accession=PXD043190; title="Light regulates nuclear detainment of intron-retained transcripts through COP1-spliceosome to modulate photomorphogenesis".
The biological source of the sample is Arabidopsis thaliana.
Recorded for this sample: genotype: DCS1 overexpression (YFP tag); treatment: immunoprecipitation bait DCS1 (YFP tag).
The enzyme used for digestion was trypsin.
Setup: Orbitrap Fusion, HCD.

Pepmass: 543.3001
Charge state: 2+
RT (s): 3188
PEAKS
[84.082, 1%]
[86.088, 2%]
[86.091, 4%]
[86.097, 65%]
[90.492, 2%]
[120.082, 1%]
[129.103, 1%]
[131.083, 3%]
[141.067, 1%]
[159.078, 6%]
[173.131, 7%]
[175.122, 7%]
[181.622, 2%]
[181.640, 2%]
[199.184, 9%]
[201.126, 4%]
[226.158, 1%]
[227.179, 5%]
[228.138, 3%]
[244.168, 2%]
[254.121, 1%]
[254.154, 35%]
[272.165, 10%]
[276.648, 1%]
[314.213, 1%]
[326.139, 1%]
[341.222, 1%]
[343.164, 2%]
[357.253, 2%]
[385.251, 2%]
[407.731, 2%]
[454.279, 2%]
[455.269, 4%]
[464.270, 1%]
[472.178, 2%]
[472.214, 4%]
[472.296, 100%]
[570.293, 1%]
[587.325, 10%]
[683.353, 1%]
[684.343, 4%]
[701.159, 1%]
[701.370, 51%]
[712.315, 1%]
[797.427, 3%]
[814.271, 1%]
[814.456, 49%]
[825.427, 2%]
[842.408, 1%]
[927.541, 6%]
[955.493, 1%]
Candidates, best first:
* ASILNDPSIR (confident)
PTMs: none
Mass error: -1.9 ppm
Intensity explained: 91%
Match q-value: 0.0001
Observed mass: 1084.586 Da
Order taken from the database: A1-S2, P7-I9
Peak assignments:
472.30	y4
86.10	imm(L/I)
701.37	y6
814.46	y7
254.15	b3-H2O
587.33	y5
272.17	b3
199.18	int. IL-CO
175.12	y1
173.13	int. SI-CO
927.54	y8
159.08	b2
227.18	int. IL
201.13	int. SI
684.34	y6-NH3
455.27	y4-NH3
131.08	a2
797.43	y7-NH3
228.14	int. LN
385.25	b4
244.17	a3
357.25	a4
407.73	y7++
141.07	b2-H2O
314.21	int. SIL
570.29	y5-NH3
341.22	int. ILN
464.27	y8++
683.35	y6-H2O